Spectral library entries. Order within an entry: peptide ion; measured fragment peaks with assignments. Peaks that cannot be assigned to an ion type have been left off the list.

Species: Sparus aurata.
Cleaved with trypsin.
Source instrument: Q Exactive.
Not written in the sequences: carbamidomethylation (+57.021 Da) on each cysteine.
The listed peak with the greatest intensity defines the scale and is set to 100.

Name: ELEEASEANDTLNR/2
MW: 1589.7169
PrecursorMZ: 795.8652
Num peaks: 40
141.065 4 int AS-18
159.076 5 int AS
173.091 4 int EA-28
175.118 19 y1
183.075 4 int EA-18
199.070 7 int SE-18
201.086 8 int EA
215.138 58 a2
217.080 7 int SE
225.122 29 b2-18
231.096 7 int EE-28
241.081 30 int EE-18
243.133 32 b2
259.091 39 int EE
272.134 4 y2-17
289.160 13 y2
312.118 14 int EEA-18
330.128 21 int EEA
354.164 22 b3-18
372.174 16 b3
402.244 6 y3
443.212 5 int LEEA
483.206 12 b4-18
501.219 7 b4
503.290 27 y4
554.244 6 b5-18
618.316 13 y5
732.357 33 y6
786.376 5 y7-17
803.396 61 y7
914.435 7 y8-18
932.437 33 y8
1002.451 10 y9-17
1019.470 100 y9
1073.486 6 y10-17
1090.506 65 y10
1201.536 7 y11-18
1219.548 31 y11
1330.574 4 y12-18
1348.591 16 y12
Estimated probability: 0.99

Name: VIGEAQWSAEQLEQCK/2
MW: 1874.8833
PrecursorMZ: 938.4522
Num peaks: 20
129.101 54 y1-18
130.086 17 y1-17
147.112 37 y1
159.091 21 imm(W)
185.164 94 a2
213.159 27 b2
258.108 31 int GEA
270.180 26 b3
300.154 32 int IGE
307.143 21 y2
371.192 20 int EQL
371.226 18 a4
399.222 26 b4
417.189 19 y3-18
929.441 24 p-18(2+)
1005.463 26 y8
1092.494 100 y9
1278.571 58 y10
1388.626 21 y11-18
1406.627 30 y11
Estimated probability: 0.99

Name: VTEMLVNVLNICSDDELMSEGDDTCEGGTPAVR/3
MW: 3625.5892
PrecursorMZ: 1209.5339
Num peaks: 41
274.120 5 int IC
274.186 10 y2
312.153 11 b3-18
313.185 5 int VNV
327.201 10 int LVN
330.163 10 b3
362.136 9 int TEM
425.248 8 y4-17
426.269 5 int LVNV
442.275 100 y4
447.134 5 int SDDE
461.204 12 b4
475.222 10 int TEML
478.122 6 int CSDD
543.321 11 y5
546.294 5 a5
556.276 9 b5-18
574.287 17 b5
600.345 11 y6
655.343 4 b6-18
657.364 40 y7
673.355 13 b6
769.392 4 b7-18
770.378 9 b7-17
786.407 18 y8
787.397 22 b7
868.453 5 b8-18
886.464 23 b8
946.434 24 y9
999.552 7 b9
1047.481 19 y10
1162.510 23 y11
1226.673 14 b11
1277.537 12 y12
1316.543 7 y13-18
1334.554 56 y13
1463.598 21 y14
1532.613 10 y15-18
1550.626 47 y15
1663.660 6 y16-18
1681.664 23 y16
Estimated probability: 0.99

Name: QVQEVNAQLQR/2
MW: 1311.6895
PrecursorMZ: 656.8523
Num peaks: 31
101.071 67 a1
102.055 10 imm(E)
175.118 46 y1
186.087 8 int NA
200.102 20 int AQ
200.138 82 a2
210.123 45 b2-18
211.107 24 b2-17
228.133 33 b2
230.113 9 int QE-28
240.096 11 int QE-18
258.107 39 int QE
286.150 8 y2-17
303.176 17 y2
314.144 7 int NAQ
338.181 19 b3-18
339.164 56 b3-17
356.191 9 b3
357.174 11 int VQE
416.260 19 y3
467.222 15 b4-18
468.205 27 b4-17
534.280 19 y9-18(2+)
544.317 22 y4
615.354 30 y5
647.844 57 p-18(2+)
712.368 10 y6-17
729.397 100 y6
828.464 62 y7
957.506 59 y8
1085.565 86 y9
Estimated probability: 0.99

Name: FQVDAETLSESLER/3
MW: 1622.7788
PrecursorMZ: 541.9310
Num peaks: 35
120.081 100 imm(F)
159.076 6 int DA-28
173.128 60 int LS-28
175.119 30 y1
183.112 7 int LS-18
187.071 6 int DA
187.144 12 int TL-28
189.087 10 int SE-28
197.128 7 int TL-18
201.086 6 int AE
201.123 29 int LS
203.102 10 int ET-28
213.087 8 int ET-18
215.103 8 int VD
215.138 14 int TL
217.081 11 int SE
231.097 24 int ET
243.133 13 int LE
259.107 7 b2-17
276.133 33 b2
286.139 6 int VDA
287.134 7 y2-17
304.160 9 y2
344.180 8 int ETL
417.245 9 y3
504.276 54 y4
615.309 8 y5-18
633.319 37 y5
690.307 6 b6
702.340 8 y6-18
720.350 99 y6
773.345 9 b7-18
791.354 8 b7
833.434 14 y7
934.480 9 y8
Estimated probability: 0.99